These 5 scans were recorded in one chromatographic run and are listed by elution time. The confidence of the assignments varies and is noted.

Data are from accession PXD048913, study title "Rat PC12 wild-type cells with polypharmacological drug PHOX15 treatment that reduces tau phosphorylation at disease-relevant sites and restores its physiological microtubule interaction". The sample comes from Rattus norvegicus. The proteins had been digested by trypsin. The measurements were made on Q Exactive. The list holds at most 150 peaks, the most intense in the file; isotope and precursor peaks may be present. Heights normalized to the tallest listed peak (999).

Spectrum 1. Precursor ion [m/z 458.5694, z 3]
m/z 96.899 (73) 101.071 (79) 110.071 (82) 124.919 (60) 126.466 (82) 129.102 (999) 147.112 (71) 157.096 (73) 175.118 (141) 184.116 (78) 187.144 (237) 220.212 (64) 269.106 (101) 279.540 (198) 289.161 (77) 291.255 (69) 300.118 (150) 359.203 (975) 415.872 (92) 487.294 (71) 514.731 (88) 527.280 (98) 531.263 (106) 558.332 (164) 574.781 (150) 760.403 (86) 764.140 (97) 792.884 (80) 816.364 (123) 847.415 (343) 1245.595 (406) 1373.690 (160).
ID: KPSDVSSDAKPSR - 90%
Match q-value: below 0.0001
Protein's organism: Rattus norvegicus
Peak labels: b3(2+) (157.10), y1 (175.12), PSD internal (300.12), y3 (359.20), y12(3+) (415.87), y4 (487.29), b5 (527.28), y10(2+) (531.26), y5 (558.33), y11(2+) (574.78), y7 (760.40), b8 (816.36), y8 (847.42), y12 (1245.60), precursor (1373.69)

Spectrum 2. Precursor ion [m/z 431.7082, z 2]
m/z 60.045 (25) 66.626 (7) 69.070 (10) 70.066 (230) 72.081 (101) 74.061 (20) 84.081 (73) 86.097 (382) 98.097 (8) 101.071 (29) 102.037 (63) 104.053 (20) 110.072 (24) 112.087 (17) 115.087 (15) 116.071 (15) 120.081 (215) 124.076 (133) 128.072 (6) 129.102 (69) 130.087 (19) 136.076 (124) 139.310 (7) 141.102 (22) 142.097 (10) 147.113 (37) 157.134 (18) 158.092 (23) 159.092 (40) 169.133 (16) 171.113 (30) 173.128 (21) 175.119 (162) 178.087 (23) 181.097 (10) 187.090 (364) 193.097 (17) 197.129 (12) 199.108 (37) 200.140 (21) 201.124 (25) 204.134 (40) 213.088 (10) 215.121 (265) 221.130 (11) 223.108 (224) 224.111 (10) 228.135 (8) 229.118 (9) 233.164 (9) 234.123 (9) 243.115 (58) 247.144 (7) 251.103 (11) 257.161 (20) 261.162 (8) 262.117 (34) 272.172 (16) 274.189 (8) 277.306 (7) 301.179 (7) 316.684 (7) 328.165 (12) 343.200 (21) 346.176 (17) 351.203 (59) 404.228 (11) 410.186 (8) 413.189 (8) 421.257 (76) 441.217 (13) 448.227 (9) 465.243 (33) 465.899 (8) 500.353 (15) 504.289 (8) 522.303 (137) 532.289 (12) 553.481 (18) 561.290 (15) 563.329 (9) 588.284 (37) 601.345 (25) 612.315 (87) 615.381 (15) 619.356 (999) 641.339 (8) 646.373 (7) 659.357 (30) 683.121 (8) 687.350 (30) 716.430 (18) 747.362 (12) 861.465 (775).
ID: SYFNFGK - 98%
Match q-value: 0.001
Protein's organism: Rattus norvegicus
Peak labels: a1 (60.05), K-NH3 immonium (84.08), F immonium (120.08), y1-H2O (129.10), y1-NH3 (130.09), Y immonium (136.08), y1 (147.11), y2 (204.13), a2 (223.11), a2 isotope (224.11), b2 (251.10), y3 (351.20), y4 (465.24), y5 (612.32)

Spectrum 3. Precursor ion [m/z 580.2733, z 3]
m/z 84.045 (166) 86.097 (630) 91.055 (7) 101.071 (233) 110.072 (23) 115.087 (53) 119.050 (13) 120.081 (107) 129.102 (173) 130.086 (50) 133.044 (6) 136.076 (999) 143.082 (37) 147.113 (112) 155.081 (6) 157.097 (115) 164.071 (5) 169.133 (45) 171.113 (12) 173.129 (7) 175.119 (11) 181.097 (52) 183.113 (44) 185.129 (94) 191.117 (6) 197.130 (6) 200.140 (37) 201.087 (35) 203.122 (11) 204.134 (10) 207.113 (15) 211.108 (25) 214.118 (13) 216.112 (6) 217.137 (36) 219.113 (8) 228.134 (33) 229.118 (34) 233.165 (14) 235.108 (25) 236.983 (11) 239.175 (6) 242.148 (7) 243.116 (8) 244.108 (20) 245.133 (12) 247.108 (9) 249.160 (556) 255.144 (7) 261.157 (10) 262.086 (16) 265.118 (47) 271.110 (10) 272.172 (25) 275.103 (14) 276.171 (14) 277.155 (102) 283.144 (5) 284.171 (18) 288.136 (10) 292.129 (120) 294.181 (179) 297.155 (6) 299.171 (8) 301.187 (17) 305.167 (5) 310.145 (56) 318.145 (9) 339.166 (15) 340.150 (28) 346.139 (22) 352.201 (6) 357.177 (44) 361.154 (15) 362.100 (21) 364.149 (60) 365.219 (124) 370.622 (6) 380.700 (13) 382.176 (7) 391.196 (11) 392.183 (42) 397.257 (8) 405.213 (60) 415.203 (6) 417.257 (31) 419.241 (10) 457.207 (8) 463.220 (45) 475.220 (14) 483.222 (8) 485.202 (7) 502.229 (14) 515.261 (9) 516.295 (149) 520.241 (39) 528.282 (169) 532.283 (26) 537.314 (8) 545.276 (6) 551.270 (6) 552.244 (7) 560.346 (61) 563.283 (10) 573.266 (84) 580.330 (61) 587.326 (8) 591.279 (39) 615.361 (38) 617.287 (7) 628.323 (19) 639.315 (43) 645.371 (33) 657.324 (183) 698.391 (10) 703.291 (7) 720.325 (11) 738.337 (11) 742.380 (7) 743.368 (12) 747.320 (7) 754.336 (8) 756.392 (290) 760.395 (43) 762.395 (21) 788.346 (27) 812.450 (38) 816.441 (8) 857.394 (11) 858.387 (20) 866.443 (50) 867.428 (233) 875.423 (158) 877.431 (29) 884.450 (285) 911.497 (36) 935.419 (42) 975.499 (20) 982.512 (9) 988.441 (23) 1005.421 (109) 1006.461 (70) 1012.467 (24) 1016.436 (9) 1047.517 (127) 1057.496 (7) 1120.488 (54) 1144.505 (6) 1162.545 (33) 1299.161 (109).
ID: AAYEALGQFC[Carbamidomethyl]C[Carbamidomethyl]ALHK - 99%
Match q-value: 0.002
Peak labels: E-H2O immonium (84.05), L/I immonium (86.10), Q immonium (101.07), H immonium (110.07), a2 (115.09), F immonium (120.08), y1-H2O (129.10), y1-NH3 (130.09), C(cam) immonium (133.04), Y immonium (136.08), b2 (143.08), y1 (147.11), ALG internal (242.15), y2 (284.17), b3-H2O (288.14), LGQ internal (299.17), AYE-H2O internal (346.14), AYE internal (364.15), y3 (397.26), y9-NH3(2+) (552.24), y10(2+) (617.29), y5 (628.32), y6 (788.35), y7 (935.42), y9 (1120.49)

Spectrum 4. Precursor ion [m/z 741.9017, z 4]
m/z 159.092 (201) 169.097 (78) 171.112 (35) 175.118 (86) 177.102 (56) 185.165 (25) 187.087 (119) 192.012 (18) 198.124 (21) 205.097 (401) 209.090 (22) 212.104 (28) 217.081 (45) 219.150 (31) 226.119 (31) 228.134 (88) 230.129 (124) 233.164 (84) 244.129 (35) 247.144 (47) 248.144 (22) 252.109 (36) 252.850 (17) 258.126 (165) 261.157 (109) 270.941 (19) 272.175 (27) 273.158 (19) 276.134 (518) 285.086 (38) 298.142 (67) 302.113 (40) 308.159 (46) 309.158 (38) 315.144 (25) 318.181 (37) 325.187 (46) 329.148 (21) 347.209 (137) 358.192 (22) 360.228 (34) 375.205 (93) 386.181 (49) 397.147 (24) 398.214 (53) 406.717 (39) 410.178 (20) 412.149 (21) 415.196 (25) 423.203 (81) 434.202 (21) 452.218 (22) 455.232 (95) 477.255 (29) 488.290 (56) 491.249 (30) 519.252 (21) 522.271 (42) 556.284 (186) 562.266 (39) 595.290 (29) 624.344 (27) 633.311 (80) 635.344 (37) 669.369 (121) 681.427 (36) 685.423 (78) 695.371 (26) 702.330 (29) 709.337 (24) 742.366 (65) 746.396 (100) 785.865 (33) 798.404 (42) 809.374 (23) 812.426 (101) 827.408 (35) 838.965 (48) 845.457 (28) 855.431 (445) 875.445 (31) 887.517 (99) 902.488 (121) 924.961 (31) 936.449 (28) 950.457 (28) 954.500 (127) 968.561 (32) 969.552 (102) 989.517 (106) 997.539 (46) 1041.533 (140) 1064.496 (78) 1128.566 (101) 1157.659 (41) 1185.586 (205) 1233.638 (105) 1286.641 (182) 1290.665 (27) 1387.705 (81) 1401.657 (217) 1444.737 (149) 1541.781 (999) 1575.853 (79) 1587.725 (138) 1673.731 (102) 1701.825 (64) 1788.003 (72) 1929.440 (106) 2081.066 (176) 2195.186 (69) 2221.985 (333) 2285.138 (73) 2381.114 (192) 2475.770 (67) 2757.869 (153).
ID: DSGHPETLINLIVLSQHLGKPPEVTNR - 90%
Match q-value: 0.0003
Protein's organism: Rattus norvegicus
Peak labels: y1 (175.12), y6(2+) (358.19), b4 (397.15), y7(2+) (406.72), y11(2+) (624.34), b13(2+) (695.37), y7 (812.43), b9 (950.46), y9 (997.54), b10 (1064.50), b12 (1290.67), y14 (1575.85), y16 (1788.00)
Probable second peptide in the scan: FGAVFLWDTGSSVGEITGHNK/3 at m/z 741.37, with b2 (205.10), y2 (261.16), b3 (276.13), y3 (398.21), y4 (455.23), b5 (522.27), y5 (556.28), y6 (669.37), y7 (798.40), y8 (855.43), y9 (954.50), y10 (1041.53), y11 (1128.57), y12 (1185.59), y14 (1401.66), y15 (1587.73)

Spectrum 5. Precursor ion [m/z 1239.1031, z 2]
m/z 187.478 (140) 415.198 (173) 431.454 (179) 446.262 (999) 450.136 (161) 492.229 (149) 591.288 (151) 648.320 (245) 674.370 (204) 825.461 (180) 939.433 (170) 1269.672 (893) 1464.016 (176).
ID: ALFC[Carbamidomethyl]GVTC[Carbamidomethyl]ALDPDGNLVLDPTTK - 60%
Peak labels: y4 (446.26), b4 (492.23), b6 (648.32), y6 (674.37), y12 (1269.67)